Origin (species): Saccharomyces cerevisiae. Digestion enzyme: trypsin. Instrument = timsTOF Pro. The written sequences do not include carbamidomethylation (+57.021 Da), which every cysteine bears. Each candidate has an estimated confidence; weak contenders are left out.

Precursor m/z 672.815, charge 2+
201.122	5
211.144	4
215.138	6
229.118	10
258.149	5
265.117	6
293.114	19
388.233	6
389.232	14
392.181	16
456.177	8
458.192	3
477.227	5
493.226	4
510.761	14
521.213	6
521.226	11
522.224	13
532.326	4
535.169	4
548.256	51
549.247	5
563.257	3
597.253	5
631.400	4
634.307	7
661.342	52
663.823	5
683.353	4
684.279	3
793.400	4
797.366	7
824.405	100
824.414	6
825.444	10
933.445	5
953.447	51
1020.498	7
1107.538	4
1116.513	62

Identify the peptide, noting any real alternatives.
DLYEYLCNVR
Estimated confidence: very strong

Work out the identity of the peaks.
y3 at 388.233, y4 at 548.256, y5 at 661.342, y6 at 824.405, y7 at 953.447, y7 2+ at 477.227, y8 at 1116.513, b2 at 229.118, b3 at 392.181, b4 at 521.226, b5 at 684.279, b6 at 797.366, a2 at 201.122, a4 at 493.226, YE-CO internal at 265.117, YE internal at 293.114, YEY internal at 456.177

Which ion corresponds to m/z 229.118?
The m/z 229.118 peak is b2, meaning the first 2 residues (DL), charge 1+.

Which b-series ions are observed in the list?
b2, b3, b4, b5 and b6.